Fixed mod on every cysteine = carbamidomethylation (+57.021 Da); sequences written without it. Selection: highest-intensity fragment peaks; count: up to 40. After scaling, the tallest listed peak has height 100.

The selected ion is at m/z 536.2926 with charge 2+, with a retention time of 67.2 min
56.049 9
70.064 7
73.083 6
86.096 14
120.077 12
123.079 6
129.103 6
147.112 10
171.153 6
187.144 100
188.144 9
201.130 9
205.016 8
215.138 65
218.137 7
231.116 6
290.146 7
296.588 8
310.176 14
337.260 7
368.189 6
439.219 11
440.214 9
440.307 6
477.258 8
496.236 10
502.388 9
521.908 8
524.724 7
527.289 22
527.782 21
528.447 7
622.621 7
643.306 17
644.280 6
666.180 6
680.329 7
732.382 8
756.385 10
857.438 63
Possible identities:
  TLTIFGEYK (0.99)
PTMs: none
Formula: C51H78N10O15
Calculated mass: 1070.5648 Da
Precursor mass error: +5.4 ppm
Share of listed intensity explained: 66%
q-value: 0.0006
From protein: Phosphoesterase (hflC, I3R0L7)
Position in protein: 90-98
Organism: Haloferax mediterranei
Interpreted peaks:
147.112,y1+
310.176,y2+
439.219,y3+
496.236,y4+
643.306,y5+
756.385,y6+
857.438,y7+
215.138,b2+
129.103,y1-H2O+
477.258,y8-NH3++
187.144,a2+
527.289,precursor-H2O++
527.782,precursor-NH3++
86.096,immonium L/I

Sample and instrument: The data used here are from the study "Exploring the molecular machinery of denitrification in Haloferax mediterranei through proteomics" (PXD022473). Sample from Haloferax mediterranei ATCC 33500. Sample details: strain: R-4 (ATCC 33500); material: membrane fraction (detergent micelles); genotype: wild type; treatment: anaerobic with 50 mM nitrate (denitrifying); time: 6 days anaerobic incubation; medium: 20% salt water with 0.5% yeast extract; extract: Triton X-100 solubilised membrane proteins; method: reversed-phase peptide LC, positive ESI QTOF, Auto MS/MS. Digest: trypsin. Fragmentation = CID.